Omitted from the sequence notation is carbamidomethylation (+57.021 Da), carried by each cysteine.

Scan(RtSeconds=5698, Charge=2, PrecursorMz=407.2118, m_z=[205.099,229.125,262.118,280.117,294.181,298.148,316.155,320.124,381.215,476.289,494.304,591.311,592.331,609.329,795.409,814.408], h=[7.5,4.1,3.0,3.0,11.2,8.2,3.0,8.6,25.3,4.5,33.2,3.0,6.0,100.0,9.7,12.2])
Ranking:
1. GFDLSFK (firm)
PTMs: none
Formula: C39H56N8O11
Calculated monoisotopic mass: 812.4069 Da
Intensity explained: 81%
Backbone bonds with an ion: 4 of 6
Observed mass: 812.409 Da
Order not fixed by the main ion series: G1-F2, F6-K7
Interpreted peaks: 205.099 [b2]; 294.181 [y2]; 316.155 [internal DLS]; 320.124 [b3]; 381.215 [y3]; 476.289 [y4-18]; 494.304 [y4]; 591.311 [y5-18]; 609.329 [y5]

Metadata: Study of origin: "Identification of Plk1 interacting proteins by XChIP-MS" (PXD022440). The sample material stems from Xenopus laevis. Formaldehyde cross-linked nuclei, sonication, immunoprecipitation with anti-Plk1 or pre-immune serum on protein A Sepharose, short SDS-PAGE, in-gel trypsin digestion; nanoRSLC C18 75 cm, 180 min gradient, TripleTOF 4600, DDA top 20 CID. Recorded for this sample: material: chromatin immunoprecipitate from sperm nuclei replicated in egg extract; extract: formaldehyde cross-linked chromatin immunoprecipitation, in-gel tryptic digest. The digest was prepared with trypsin. These spectra were measured on TripleTOF 4600.